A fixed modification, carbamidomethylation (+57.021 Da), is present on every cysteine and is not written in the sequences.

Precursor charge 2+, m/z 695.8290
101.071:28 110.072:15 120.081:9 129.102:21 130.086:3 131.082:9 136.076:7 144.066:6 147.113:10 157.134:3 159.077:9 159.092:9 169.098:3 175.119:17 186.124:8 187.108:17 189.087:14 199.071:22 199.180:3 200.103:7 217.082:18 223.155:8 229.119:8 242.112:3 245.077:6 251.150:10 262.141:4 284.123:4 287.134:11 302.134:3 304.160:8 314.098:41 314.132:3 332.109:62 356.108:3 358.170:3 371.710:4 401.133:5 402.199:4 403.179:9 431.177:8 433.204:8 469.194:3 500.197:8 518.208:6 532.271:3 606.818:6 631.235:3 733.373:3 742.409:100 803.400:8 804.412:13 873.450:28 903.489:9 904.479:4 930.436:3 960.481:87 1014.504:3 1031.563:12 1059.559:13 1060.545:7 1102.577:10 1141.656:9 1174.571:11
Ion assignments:
internal-VS-H2O	169.098
y1+	175.119
internal-VS	187.108
a2+	189.087
b2-H2O+	199.071
b2+	217.082
internal-VE	229.119
internal-DVS-H2O	284.123
y2-NH3+	287.134
internal-DVS	302.134
y2+	304.160
b3-H2O+	314.098
b3+	332.109
y6++	371.710
a4+	403.179
b4+	431.177
y3+	433.204
b5-H2O+	500.197
b5+	518.208
y4+	532.271
b6-H2O+	631.235
y6+	742.409
y7+	873.450
y8+	960.481
y9+	1059.559
y10+	1174.571
Candidate sequences: {"DTDVSMPLVEER": "99%"}
Molecular formula: C57H95N15O23S
Calculated mass: 1389.6446 Da
Error: -0.8 ppm
Protein: Queuosine 5'-phosphate N-glycosylase/hydrolase (QNG1, Q5T6V5)
Protein positions: 137-148
Organism: Homo sapiens
Residues the ladder does not order: D1-T2, P7-L8

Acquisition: The sample under study is from Homo sapiens. The sample: run type: fraction series; strain: Hep3B; material: cells; health: hepatocellular carcinoma; method: Q Exactive, data-dependent LC-MS/MS; fraction: fraction 18. Spectra were acquired by HCD fragmentation.